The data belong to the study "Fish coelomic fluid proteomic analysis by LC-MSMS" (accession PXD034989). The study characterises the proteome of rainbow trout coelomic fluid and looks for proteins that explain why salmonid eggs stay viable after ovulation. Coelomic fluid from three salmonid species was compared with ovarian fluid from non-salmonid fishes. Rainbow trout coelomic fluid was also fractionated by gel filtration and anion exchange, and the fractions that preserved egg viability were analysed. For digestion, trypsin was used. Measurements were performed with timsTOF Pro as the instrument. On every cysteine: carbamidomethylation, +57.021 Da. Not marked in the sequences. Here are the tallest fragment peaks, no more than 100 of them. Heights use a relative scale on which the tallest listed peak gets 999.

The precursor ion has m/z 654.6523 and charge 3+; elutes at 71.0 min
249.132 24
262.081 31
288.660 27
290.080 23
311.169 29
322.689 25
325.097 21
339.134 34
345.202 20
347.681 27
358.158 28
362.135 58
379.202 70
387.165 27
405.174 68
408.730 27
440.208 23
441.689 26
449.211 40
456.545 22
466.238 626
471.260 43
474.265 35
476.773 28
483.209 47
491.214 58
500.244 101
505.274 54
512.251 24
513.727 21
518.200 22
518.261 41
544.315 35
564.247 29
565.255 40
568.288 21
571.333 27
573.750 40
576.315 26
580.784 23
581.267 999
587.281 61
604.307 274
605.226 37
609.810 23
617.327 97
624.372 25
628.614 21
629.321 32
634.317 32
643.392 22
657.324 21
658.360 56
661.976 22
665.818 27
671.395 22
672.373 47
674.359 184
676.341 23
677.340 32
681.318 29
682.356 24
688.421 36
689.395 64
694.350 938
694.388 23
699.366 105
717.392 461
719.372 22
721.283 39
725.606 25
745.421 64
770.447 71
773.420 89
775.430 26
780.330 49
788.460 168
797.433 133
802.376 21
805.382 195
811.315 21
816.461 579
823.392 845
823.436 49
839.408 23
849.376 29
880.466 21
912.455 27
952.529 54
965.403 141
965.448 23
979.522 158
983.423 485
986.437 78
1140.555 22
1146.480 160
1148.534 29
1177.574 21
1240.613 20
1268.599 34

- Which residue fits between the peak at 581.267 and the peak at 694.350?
  Gap 113.083: leucine or isoleucine (L/I), residue mass 113.084.

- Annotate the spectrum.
  - 466.238: y4
- 581.267: y5 +D
- 694.350: y6 +I
- 347.681: y6 2+
- 823.392: y7 +E
- 983.423: y8 +C
- 1146.480: y9 +Y
- 573.750: y9 2+
- 604.307: b5
- 717.392: b6 +L
- 816.461: b7 +V
- 408.730: b7 2+
- 979.522: b8 +Y
- 1268.599: b10 +CE
- 449.211: y4-NH3
- 676.341: y6-H2O
- 805.382: y7-H2O
- 483.209: y8-H2O 2+
- 311.169: b3-H2O
- 440.208: b4-NH3
- 587.281: b5-NH3
- 576.315: a5
- 689.395: a6
- 788.460: a7
- 290.080: int. CE
- 358.158: int. EID
- 387.165: int. EQF-H2O
- 405.174: int. EQF
- 518.261: int. EQFL

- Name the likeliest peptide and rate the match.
  1) AKEQFLVYCEIDSFGR	confident

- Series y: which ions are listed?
  y4, y5, y6, y7, y8 and y9.

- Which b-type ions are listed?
  b5, b6, b7, b8 and b10.

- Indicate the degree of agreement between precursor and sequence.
  m/z calculated: 654.6524. Resulting error: -0.1 ppm.

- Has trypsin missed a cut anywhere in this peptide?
  Missed after K2; count 1.